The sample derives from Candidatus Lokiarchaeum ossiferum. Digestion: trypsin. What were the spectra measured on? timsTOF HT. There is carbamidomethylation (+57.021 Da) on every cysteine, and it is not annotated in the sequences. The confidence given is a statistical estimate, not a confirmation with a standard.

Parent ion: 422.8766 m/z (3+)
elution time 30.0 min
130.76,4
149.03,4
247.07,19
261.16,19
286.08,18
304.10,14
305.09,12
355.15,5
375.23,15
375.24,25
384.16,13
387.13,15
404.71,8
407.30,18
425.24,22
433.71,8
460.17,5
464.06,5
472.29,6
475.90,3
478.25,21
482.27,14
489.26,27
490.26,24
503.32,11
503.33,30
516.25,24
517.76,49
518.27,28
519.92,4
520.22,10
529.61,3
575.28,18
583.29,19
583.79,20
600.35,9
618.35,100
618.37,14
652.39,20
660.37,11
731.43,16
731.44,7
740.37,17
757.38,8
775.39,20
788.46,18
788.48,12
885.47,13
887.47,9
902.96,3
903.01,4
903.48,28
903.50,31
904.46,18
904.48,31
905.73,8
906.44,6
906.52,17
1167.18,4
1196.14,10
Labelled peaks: 503.33 (y4+) | 618.35 (y5+ +D) | 731.44 (y6+ +I) | 788.46 (y7+ +G) | 903.50 (y8+ +D) | 517.76 (y9++ +M) | 583.29 (y10++ +M) | 600.35 (y5-H2O+) | 885.47 (y8-H2O+) | 304.10 (int. MDG)
Hits:
* TMMDGIDTVRK, almost certain, 99%
Mods: none
Elemental formula: C51H91N15O18S2
Monoisotopic mass: 1265.6108 Da
Precursor error: -2.2 ppm
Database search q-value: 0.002
Neutral mass: 1265.608 Da